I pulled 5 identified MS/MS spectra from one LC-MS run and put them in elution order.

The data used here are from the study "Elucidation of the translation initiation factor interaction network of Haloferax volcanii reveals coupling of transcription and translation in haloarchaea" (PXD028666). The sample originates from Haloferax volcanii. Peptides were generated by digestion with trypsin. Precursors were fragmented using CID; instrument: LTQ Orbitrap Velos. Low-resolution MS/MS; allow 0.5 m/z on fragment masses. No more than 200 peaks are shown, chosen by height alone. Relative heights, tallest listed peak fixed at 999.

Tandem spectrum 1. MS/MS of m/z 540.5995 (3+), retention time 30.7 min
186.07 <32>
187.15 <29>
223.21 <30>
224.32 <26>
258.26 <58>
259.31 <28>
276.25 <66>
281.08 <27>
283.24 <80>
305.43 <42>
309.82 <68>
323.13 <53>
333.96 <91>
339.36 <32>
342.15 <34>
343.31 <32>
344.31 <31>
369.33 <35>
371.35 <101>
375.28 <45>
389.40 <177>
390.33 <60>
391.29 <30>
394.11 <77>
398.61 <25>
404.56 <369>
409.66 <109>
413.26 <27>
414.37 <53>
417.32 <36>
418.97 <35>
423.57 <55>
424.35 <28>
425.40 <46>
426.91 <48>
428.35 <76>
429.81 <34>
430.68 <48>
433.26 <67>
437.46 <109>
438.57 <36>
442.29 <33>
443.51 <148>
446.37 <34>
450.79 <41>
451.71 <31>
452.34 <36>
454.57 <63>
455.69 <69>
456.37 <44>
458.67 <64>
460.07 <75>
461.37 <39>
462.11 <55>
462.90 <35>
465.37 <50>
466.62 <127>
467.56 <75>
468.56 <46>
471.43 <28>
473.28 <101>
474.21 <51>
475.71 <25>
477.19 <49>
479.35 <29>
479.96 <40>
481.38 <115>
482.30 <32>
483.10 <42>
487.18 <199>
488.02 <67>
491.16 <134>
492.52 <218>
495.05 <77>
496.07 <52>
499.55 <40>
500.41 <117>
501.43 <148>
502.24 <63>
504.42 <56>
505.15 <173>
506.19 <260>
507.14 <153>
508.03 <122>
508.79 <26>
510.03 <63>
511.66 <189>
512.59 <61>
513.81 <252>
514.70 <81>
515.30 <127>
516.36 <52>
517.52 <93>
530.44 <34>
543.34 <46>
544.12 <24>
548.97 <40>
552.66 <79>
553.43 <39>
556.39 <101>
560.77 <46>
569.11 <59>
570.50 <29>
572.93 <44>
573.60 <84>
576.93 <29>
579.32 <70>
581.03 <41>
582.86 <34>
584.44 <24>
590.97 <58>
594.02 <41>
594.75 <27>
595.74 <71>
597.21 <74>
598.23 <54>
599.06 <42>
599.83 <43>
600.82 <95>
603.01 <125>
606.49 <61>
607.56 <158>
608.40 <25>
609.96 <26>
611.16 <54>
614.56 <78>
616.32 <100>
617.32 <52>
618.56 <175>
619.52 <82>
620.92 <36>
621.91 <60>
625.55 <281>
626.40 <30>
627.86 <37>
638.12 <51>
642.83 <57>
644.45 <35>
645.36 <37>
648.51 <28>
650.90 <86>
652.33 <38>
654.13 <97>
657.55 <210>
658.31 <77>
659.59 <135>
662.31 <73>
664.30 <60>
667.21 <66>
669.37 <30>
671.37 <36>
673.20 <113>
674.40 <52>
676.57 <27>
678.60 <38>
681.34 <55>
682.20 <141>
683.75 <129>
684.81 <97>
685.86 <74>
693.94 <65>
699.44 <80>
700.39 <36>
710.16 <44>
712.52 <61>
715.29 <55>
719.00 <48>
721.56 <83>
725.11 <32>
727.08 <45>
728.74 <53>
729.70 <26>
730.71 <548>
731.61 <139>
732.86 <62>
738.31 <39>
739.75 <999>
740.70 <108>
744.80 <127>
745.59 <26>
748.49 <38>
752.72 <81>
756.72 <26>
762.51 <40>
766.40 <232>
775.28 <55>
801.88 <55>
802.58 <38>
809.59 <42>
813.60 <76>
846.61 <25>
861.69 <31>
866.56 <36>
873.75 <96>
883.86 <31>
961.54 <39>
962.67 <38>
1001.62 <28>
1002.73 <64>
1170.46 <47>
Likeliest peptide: AADIKSGDDETQLTR
Posterior probability: 99%
Fragment annotation:
y2	276.25
y3	389.40
y5	618.56
y11++	625.55
y12++	682.20
y13++	739.75
b9++	437.46
b12++ or y11-H2O++	616.32
y13-H2O++ or y13-NH3++	730.71
y3 13C	390.33
y5 13C	619.52

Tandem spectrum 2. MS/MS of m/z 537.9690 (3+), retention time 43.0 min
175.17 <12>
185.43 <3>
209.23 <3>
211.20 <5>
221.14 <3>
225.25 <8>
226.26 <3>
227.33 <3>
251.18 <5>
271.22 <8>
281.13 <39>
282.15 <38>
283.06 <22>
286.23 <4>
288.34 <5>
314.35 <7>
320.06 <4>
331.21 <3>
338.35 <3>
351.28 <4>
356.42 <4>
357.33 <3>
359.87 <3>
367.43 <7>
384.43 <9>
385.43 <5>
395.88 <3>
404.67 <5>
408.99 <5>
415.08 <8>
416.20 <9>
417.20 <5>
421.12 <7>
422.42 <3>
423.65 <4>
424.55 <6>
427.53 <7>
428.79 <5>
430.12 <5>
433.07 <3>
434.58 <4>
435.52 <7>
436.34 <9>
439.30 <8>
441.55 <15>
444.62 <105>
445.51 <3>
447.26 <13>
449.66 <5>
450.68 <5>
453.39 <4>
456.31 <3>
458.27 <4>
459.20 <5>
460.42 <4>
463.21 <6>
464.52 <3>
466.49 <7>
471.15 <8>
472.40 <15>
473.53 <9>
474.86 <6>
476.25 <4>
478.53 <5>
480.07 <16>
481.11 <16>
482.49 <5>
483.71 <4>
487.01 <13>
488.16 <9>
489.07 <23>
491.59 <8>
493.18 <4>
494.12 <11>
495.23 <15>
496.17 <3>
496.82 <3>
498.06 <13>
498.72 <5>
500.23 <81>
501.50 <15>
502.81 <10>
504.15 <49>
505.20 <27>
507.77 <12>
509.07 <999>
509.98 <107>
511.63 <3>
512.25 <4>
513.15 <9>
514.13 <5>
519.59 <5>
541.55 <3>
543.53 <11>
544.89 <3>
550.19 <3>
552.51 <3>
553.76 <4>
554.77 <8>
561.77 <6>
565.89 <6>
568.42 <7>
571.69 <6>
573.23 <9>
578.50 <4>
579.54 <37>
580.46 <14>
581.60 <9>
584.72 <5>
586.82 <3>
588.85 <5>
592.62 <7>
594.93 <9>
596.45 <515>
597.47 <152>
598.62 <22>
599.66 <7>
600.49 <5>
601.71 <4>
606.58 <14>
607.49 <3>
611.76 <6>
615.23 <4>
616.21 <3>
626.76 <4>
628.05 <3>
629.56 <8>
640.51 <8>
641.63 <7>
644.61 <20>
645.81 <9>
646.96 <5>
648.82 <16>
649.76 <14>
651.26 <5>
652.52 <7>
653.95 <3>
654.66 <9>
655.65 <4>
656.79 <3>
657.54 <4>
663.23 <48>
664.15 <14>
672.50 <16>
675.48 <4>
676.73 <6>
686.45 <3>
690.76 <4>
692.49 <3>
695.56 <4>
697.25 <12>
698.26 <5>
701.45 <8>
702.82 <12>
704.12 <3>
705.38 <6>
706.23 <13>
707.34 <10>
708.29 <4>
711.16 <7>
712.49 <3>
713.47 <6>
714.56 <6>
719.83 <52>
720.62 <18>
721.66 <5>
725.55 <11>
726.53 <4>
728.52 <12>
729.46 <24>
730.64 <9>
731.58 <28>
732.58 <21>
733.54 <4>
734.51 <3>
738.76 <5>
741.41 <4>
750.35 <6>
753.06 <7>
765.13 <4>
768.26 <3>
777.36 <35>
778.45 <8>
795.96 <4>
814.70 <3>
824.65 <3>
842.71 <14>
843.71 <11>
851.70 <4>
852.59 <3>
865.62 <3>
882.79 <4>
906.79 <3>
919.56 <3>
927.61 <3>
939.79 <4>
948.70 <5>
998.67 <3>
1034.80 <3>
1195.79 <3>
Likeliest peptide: RLNPDERSTAALIR
Posterior probability: 99%
Fragment annotation:
y7	731.58
y8++	444.62
y9++	509.07
b5	596.45
y9-H2O++	500.23
b5-NH3	579.54
b5-NH3 13C	580.46
b5 13C	597.47

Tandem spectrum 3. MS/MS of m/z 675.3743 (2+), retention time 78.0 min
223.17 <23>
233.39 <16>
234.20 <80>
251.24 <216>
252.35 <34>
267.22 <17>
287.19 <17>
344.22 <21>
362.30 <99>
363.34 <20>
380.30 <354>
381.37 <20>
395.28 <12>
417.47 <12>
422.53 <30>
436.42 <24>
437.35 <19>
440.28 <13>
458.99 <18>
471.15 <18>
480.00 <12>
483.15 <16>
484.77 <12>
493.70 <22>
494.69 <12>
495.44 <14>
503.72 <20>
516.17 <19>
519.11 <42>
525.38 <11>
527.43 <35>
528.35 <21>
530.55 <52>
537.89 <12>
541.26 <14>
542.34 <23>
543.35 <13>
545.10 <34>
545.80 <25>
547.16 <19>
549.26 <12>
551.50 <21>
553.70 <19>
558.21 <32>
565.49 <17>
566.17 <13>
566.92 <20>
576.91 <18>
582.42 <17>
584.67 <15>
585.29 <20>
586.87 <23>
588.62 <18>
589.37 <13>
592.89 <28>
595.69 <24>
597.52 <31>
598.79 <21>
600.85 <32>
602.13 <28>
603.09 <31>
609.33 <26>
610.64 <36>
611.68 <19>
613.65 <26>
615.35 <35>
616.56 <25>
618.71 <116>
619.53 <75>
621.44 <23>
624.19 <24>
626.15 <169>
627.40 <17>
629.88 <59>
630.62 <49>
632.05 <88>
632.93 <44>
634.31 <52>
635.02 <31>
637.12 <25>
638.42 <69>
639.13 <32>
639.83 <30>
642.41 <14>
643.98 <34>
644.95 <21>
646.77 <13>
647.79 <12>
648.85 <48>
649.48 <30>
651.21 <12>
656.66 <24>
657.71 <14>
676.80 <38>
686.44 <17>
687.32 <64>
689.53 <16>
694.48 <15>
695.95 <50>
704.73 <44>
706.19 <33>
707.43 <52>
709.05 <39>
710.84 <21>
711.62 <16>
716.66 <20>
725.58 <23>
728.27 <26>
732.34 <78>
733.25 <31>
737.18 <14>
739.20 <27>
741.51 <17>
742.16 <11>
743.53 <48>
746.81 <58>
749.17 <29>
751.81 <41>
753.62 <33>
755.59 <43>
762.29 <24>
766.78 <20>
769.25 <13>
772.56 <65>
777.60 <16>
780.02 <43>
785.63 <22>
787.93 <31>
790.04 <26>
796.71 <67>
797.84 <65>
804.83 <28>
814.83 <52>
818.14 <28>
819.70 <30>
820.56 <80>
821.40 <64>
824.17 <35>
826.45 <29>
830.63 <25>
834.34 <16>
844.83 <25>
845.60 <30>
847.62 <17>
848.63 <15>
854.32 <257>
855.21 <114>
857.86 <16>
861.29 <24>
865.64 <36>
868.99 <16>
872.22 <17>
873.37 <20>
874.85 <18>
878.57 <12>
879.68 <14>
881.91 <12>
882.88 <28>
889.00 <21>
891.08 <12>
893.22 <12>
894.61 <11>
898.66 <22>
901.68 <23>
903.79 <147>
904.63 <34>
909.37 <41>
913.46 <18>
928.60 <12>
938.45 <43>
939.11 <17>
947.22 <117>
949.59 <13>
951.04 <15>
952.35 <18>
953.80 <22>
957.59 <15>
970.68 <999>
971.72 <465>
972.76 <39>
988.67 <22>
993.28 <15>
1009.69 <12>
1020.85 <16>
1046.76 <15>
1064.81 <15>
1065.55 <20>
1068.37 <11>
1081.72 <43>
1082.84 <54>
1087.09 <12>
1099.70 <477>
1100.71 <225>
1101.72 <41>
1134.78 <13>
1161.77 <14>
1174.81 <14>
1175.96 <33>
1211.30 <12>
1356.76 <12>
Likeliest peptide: LHEPTIELLER
Posterior probability: 99%
Fragment annotation:
y4	530.55
y6	772.56
y8	970.68
y9	1099.70
y10++	618.71
b2	251.24
b3	380.30
b7	820.56
y9-H2O	1081.72
b2-NH3	234.20
b3-H2O	362.30
a2	223.17
b3-H2O 13C	363.34
b3 13C	381.37
y8 13C	971.72
y9 13C	1100.71

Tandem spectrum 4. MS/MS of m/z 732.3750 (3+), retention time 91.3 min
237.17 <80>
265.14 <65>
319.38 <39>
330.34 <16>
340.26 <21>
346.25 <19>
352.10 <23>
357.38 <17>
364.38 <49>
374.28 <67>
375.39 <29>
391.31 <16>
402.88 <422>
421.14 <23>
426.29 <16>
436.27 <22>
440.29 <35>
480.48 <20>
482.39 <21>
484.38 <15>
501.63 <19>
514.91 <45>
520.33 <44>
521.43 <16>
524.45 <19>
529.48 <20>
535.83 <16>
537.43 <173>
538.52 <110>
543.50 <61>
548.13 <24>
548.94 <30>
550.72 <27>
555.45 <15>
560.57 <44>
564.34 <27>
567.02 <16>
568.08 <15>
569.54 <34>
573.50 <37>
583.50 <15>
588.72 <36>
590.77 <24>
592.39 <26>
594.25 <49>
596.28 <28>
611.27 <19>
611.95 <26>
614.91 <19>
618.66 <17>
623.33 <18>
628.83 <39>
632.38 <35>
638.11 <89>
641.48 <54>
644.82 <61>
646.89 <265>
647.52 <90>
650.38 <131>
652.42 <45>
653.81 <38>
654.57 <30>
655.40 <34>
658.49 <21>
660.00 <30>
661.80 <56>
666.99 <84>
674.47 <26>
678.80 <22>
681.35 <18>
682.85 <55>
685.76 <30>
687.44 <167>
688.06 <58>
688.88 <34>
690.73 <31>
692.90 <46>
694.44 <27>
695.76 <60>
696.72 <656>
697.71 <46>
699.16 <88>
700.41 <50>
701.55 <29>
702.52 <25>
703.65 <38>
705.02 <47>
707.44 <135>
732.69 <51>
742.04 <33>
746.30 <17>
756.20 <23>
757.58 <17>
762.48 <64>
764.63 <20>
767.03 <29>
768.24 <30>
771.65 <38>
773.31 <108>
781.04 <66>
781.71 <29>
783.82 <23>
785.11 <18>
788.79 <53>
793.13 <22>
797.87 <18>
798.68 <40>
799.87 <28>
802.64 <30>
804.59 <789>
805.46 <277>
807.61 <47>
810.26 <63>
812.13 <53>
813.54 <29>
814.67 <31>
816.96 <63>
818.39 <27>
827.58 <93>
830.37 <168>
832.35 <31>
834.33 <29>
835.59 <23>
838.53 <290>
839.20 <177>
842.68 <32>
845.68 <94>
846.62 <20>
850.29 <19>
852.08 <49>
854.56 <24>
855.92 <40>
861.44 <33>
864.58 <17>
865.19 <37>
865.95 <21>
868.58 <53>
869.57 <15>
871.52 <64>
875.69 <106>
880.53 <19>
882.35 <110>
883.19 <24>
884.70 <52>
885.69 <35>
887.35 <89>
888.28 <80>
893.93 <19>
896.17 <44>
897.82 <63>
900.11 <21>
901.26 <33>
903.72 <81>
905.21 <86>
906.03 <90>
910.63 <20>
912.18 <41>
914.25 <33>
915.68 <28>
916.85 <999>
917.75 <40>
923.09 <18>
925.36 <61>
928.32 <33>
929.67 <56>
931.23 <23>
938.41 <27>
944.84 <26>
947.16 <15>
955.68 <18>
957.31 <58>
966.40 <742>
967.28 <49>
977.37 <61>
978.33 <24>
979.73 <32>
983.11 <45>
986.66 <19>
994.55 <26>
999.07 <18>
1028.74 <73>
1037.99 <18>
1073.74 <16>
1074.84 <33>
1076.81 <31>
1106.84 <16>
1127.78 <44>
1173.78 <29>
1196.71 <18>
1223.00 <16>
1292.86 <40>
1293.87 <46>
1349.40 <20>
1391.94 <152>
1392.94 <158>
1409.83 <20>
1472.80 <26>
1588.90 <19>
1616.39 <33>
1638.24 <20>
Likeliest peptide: TYVGVDDLGRTDVPGIYAAGR
Posterior probability: 99%
Fragment annotation:
y4	374.28
y5	537.43
y6	650.38
y7	707.44
y8	804.59
y8++	402.88
y9	903.72
y13++	666.99
y16++	838.53
y18++	916.85
y19++	966.40
y20+++	699.16
b3	364.38
b10	1076.81
b12	1292.86
b12++	646.89
b13	1391.94
b13++	696.72
b15++	773.31
b16++	830.37
b12-H2O++	638.11
b13-H2O++	687.44
a2	237.17
y8 13C	805.46
b13 13C	1392.94

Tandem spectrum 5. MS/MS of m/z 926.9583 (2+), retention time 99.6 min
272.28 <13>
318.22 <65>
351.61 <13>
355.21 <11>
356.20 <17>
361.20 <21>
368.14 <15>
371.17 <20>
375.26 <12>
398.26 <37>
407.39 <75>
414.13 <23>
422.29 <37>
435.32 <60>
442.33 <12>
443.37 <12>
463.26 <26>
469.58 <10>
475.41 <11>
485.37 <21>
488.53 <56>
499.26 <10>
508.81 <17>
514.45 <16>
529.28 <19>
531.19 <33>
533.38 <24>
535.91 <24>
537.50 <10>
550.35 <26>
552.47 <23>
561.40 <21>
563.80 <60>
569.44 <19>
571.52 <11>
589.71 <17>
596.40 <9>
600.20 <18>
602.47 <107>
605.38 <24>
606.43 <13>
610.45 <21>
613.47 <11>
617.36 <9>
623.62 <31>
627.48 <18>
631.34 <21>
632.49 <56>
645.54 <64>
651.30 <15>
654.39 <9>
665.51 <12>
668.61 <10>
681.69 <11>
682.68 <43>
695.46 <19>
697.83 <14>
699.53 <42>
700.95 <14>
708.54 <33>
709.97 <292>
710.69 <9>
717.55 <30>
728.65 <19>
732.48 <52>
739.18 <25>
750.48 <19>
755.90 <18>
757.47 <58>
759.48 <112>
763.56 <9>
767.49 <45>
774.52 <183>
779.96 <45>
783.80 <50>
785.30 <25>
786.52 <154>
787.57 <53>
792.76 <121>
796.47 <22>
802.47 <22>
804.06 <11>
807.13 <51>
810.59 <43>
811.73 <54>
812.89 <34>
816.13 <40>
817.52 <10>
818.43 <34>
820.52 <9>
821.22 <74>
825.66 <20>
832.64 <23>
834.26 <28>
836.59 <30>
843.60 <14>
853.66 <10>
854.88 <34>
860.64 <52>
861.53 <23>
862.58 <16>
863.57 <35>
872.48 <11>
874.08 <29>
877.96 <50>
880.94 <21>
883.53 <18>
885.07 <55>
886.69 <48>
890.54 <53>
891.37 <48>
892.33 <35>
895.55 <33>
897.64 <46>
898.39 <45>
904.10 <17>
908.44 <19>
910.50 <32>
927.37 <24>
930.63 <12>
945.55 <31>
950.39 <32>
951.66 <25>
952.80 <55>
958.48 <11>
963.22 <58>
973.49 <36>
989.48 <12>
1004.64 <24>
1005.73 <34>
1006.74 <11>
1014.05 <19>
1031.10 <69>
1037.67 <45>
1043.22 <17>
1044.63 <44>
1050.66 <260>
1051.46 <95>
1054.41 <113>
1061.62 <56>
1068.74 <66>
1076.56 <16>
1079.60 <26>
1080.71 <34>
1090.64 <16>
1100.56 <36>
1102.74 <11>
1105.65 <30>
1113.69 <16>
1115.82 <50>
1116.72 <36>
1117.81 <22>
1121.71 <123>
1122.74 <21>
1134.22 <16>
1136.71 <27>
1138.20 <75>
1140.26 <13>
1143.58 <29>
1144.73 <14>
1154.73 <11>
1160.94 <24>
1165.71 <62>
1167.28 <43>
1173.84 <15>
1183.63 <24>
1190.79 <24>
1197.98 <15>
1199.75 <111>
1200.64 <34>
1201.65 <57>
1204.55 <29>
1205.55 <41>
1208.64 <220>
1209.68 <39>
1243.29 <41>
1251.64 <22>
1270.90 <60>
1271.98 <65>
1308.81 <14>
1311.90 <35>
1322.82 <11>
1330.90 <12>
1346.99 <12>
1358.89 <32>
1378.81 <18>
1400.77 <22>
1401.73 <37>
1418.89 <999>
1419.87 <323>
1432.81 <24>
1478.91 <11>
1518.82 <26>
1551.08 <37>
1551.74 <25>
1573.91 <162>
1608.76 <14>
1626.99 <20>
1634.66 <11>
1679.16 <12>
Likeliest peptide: M(ox)SAESTSVLDRVVSAER
Posterior probability: 90%
Fragment annotation:
y5	561.40
y9	1044.63
y13	1418.89
y13++	709.97
y14++	774.52
b4	435.32
b10	1037.67
b6-H2O	605.38
y13 13C	1419.87